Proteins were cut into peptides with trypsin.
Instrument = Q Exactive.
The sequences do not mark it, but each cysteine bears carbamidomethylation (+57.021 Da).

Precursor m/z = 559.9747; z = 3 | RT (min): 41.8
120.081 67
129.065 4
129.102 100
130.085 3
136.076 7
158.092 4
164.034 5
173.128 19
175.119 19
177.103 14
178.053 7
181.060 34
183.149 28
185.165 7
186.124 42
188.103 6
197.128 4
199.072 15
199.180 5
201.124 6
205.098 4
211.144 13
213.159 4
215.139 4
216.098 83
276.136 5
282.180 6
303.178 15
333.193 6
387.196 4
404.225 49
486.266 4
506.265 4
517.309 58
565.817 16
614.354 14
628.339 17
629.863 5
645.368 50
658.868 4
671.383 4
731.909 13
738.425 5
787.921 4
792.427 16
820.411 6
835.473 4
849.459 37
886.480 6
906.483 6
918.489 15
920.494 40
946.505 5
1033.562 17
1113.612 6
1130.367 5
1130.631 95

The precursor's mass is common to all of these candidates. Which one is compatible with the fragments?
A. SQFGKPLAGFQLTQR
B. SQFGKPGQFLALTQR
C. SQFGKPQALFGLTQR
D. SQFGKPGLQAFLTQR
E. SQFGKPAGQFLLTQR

Option A. Ion types: b and y; matched: 13 for A, 10 for B, 11 for C, 10 for D and 11 for E.

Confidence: 99%
Fragment assignments: 1130.631 = y10; 216.098 = b2; 120.081 = immonium F; 517.309 = y4; 645.368 = y5; 404.225 = y3; 186.124 = int(GK); 920.494 = y8; 849.459 = y7; 183.149 = int(PL-28); 175.119 = y1; 628.339 = y5-17; 565.817 = y10(2+); 303.178 = y2; 199.072 = b2-17; 177.103 = int(FG-28); 731.909 = y13(2+); 211.144 = int(PL); 333.193 = int(FGK); 886.480 = b9; 282.180 = int(PLA); 188.103 = a2; 1113.612 = y10-17; 629.863 = y11(2+); 276.136 = int(QF); 387.196 = y3-17; 158.092 = y1-17; 215.139 = int(LT); 129.065 = int(AG); 205.098 = int(FG); 197.128 = int(LT-18)